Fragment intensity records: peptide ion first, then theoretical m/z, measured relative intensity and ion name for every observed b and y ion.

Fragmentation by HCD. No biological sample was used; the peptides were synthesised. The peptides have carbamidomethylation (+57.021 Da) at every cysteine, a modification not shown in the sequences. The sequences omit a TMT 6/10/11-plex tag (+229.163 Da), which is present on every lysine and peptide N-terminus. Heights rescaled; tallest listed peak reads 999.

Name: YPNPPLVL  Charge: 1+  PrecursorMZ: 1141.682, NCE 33
393.234	450	b1
441.307	60	y4
490.286	50	b2
538.360	999	y5
604.329	460	b3
652.403	10	y6
701.382	80	b4
749.456	120	y7
911.519	80	b6
1010.587	80	b7

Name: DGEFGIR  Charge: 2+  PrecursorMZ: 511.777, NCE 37
175.119	629	y1
288.203	20	y2
345.197	160	b1
402.219	60	b2
492.293	350	y4
531.261	539	b3
621.336	20	y5
678.357	699	y6
735.351	999	b5
848.435	170	b6

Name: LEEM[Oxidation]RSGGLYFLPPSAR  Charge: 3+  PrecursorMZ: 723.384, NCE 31
175.119	749	y1
472.297	250	b2
527.294	999	y5
601.339	749	b3
640.378	250	y6
691.353	250	b10++
764.887	500	b11++
784.406	250	y14++
787.446	250	y7
821.429	749	b12++

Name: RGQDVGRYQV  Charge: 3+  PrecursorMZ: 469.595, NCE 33
118.086	67	y1
343.693	999	b4++
393.227	67	b5++
421.738	67	b6++
443.293	133	b2
581.320	133	b8++
622.331	466	y5
721.399	400	y6

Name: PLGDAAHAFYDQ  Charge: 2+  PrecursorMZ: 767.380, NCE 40
147.076	70	y1
262.103	90	y2
425.167	10	y3
440.307	60	b2
446.248	480	b7++
481.766	150	b8++
497.328	20	b3
555.301	10	b9++
612.355	360	b4
683.393	410	b5
754.430	999	b6
891.489	40	b7
962.526	10	b8

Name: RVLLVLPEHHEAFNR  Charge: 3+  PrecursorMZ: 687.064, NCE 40
175.119	999	y1
193.639	60	b1++
243.174	50	b2++
289.162	120	y2
299.716	180	b3++
356.258	480	b4++
386.271	260	b1
387.188	280	y6++
405.792	450	b5++
436.230	120	y3
455.718	170	y7++
462.334	190	b6++
485.340	90	b2
507.267	779	y4
510.860	60	b7++
568.765	60	y9++
575.381	100	b8++
598.424	230	b3
636.310	879	y5
711.508	639	b4
773.369	899	y6
810.576	579	b5
910.428	260	y7
923.660	250	b6
1039.470	100	y8
1136.523	350	y9
1149.756	300	b8
1249.607	40	y10
1286.815	40	b9

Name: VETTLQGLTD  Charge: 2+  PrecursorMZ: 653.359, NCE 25
134.045	32	y1
235.092	999	y2
329.239	43	b1
348.177	32	y3
405.198	43	y4
458.281	32	b2
533.257	64	y5
559.329	43	b3
660.377	268	b4
773.461	398	b5
901.519	494	b6
958.541	762	b7
1071.625	494	b8

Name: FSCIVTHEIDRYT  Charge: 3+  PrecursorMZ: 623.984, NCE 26
120.066	50	y1
439.230	270	y3
467.225	999	y7++
517.749	739	y8++
537.784	460	b7++
554.257	250	y4
567.283	140	y9++
602.305	879	b8++
658.847	210	b9++
667.341	739	y5
716.361	380	b10++
737.385	869	b4
796.384	869	y6
836.454	569	b5
875.943	50	b12++
933.442	589	y7
937.501	569	b6
1034.490	529	y8
1133.559	100	y9

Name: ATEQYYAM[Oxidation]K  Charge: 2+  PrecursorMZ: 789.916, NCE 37
301.207	639	b1
376.276	619	y1
402.255	420	b2
523.311	80	y2
531.298	729	b3
594.348	110	y3
659.356	999	b4
757.412	549	y4
822.419	899	b5
920.475	60	y5
985.483	699	b6
1048.533	40	y6
1056.520	569	b7
1177.576	20	y7
1203.555	40	b8
1278.624	40	y8

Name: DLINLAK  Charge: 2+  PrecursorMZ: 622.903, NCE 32
345.197	999	b1
376.276	428	y1
447.313	500	y2
458.281	856	b2
560.397	285	y3
571.365	714	b3
674.440	856	y4
685.408	500	b4
787.524	428	y5
798.492	535	b5
869.529	321	b6
900.608	357	y6

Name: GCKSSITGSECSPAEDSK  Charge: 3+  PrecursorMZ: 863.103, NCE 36
287.192	40	b1
376.276	200	y1
402.744	50	b3++
438.237	230	y6++
446.260	40	b4++
447.222	30	b2
463.308	789	y2
481.753	30	y7++
489.776	300	b5++
546.318	280	b6++
578.335	300	y3
596.842	280	b7++
625.352	230	b8++
668.868	210	b9++
707.377	340	y4
733.390	509	b10++
778.414	240	y5
813.405	470	b11++
856.921	390	b12++
875.467	999	y6
940.966	70	b14++
962.499	330	y7
978.544	100	b5
1005.487	30	b15++
1063.001	170	b16++
1091.628	130	b6
1106.517	30	b17++
1122.530	170	y8
1192.676	80	b7
1249.698	40	b8
1251.572	60	y9
1336.729	50	b9
1338.604	50	y10
1395.626	110	y11
1465.772	70	b10
1496.674	90	y12
1625.803	40	b11
1696.790	30	y14
1712.835	50	b12